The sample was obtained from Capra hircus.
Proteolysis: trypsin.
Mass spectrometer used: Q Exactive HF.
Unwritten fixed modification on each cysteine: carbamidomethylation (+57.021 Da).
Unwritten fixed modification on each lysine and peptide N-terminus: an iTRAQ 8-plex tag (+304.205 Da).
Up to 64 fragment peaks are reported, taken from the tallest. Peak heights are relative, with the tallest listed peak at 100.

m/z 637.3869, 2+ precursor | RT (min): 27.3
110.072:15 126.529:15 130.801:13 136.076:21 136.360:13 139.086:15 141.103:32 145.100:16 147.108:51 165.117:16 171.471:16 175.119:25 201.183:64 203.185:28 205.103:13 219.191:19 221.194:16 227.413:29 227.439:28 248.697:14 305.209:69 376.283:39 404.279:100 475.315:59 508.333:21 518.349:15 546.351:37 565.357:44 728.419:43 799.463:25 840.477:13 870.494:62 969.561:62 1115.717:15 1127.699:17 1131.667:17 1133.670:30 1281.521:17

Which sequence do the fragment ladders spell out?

With m/z 637.3869 and charge 2+, the precursor has a neutral mass of 1272.759 Da.

From a start of water plus a proton (19.018), the y ions read from the C-terminal end:
y2 508.333: +489.315 = a gap consistent with G + K(+304.21)
y3 565.357: +57.024 = G
y4 728.419: +163.062 = Y
y5 799.463: +71.044 = A
y6 870.494: +71.031 = A
Mass difference, last y ion to MH+: 403.27 = V with the terminal +304.21

The b ions, taken from the N-terminus, build up from a proton (1.007):
b1 404.279: +403.272 = V with the terminal +304.21
b2 475.315: +71.036 = A
b3 546.351: +71.036 = A

Reading, N- to C-terminus: VAAYG(489.315 Da) (unresolved stretches are given as masses).

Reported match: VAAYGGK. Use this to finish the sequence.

489.315 = GK(+304.21) (calculated 489.322)
Whole peptide: calculated 1272.765 Da, measured 1272.759.

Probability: 99%
Explained peaks: 404.279 (b1) | 305.209 (cleaved tag) | 870.494 (y6) | 475.315 (b2) | 565.357 (y3) | 728.419 (y4) | 376.283 (a1) | 546.351 (b3) | 799.463 (y5) | 508.333 (y2) | 136.076 (imm. Y)